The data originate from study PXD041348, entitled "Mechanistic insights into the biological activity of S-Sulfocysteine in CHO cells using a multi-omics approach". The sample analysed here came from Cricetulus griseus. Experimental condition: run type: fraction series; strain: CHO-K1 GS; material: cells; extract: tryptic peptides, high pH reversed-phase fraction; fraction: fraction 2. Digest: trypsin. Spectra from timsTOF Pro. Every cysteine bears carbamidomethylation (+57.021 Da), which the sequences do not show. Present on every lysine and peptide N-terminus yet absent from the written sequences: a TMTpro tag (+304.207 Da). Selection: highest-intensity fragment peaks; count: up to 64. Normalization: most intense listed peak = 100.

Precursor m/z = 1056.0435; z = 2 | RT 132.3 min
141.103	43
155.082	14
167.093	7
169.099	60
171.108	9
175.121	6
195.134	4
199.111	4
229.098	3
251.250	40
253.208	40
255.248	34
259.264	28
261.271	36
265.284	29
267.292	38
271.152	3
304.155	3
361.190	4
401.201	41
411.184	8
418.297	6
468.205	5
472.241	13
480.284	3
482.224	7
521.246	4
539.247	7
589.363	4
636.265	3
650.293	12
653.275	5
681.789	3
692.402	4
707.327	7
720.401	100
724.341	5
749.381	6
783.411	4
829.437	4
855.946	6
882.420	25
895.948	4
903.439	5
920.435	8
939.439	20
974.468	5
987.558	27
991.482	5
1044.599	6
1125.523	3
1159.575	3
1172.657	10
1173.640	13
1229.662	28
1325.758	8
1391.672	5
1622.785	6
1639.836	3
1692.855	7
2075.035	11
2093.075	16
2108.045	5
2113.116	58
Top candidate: LGGGMPGLGQGPPTDAPAVD
P(correct): 0.99
Chemical formula: C85[13C]7H148N22[15N]2O30S | Calculated monoisotopic mass: 2110.0689 Da | Intensity explained: 33% | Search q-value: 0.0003 | Source protein: 26S proteasome non-ATPase regulatory subunit 14 (Psmd14, G3I179) | Protein positions: 7-26 | Organism: Cricetulus griseus | Precursor neutral mass: 2110.072 Da | Residues whose order the peaks leave open: P6-L8, G9-Q10, P12-D15, A18-D20
What each peak is:
141.103	43 "unknown"
155.082	14 "unknown"
167.093	7 "unknown"
169.099	60 "unknown"
171.108	9 "unknown"
175.121	6 "unknown"
195.134	4 "unknown"
199.111	4 "unknown"
229.098	3 "unknown"
251.250	40 "unknown"
253.208	40 "unknown"
255.248	34 "unknown"
259.264	28 "unknown"
261.271	36 "unknown"
265.284	29 "unknown"
267.292	38 "unknown"
271.152	3 "unknown"
304.155	3 "y3"
361.190	4 "unknown"
401.201	41 "y4"
411.184	8 "int(PPTD)"
418.297	6 "b1"
468.205	5 "unknown"
472.241	13 "y5"
480.284	3 "unknown"
482.224	7 "int(PPTDA)"
521.246	4 "unknown"
539.247	7 "unknown"
589.363	4 "b4"
636.265	3 "unknown"
650.293	12 "unknown"
653.275	5 "unknown"
681.789	3 "unknown"
692.402	4 "a5"
707.327	7 "unknown"
720.401	100 "b5"
724.341	5 "unknown"
749.381	6 "unknown"
783.411	4 "unknown"
829.437	4 "unknown"
855.946	6 "unknown"
882.420	25 "y9"
895.948	4 "unknown"
903.439	5 "unknown"
920.435	8 "unknown"
939.439	20 "y10"
974.468	5 "unknown"
987.558	27 "b8"
991.482	5 "unknown"
1044.599	6 "unknown"
1125.523	3 "unknown"
1159.575	3 "unknown"
1172.657	10 "b10"
1173.640	13 "unknown"
1229.662	28 "b11"
1325.758	8 "unknown"
1391.672	5 "y15"
1622.785	6 "unknown"
1639.836	3 "b15"
1692.855	7 "b16-18"
2075.035	11 "unknown"
2093.075	16 "unknown"
2108.045	5 "unknown"
2113.116	58 "unknown"